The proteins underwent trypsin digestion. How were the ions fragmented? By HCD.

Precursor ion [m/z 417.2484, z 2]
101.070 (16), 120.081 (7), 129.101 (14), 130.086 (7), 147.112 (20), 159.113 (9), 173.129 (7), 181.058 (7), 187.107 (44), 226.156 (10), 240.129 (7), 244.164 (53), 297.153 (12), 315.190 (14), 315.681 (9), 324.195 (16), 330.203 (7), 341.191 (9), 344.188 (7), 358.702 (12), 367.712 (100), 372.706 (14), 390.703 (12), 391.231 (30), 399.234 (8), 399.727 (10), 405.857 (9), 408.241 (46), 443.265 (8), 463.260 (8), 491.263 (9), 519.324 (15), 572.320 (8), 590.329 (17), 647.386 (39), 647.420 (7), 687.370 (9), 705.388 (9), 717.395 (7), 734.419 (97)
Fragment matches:
- 147.11: y1
- 244.16: y2
- 391.23: y3
- 519.32: y4
- 647.39: y5
- 324.20: y5++
- 734.42: y6
- 367.71: y6++
- 187.11: b2
- 443.27: b4
- 590.33: b5
- 687.37: b6
- 344.19: b6++
- 129.10: y1-H2O
- 130.09: y1-NH3
- 226.16: y2-H2O
- 315.68: y5-NH3++
- 717.40: y6-NH3
- 358.70: y6-H2O++
- 297.15: b3-H2O
- 572.32: b5-H2O
- 159.11: a2
- 408.24: precursor-H2O++
- 491.26: internal SQKF
- 101.07: Imm-Q
- 120.08: Imm-F
Possible peptides:
1. VSQKFPK, 99%
Mods: none; Error: +1.9 ppm; Intensity explained: 83%; Bond coverage: 6 of 6; Measured neutral mass: 832.482 Da; Order not shown by the fragments: none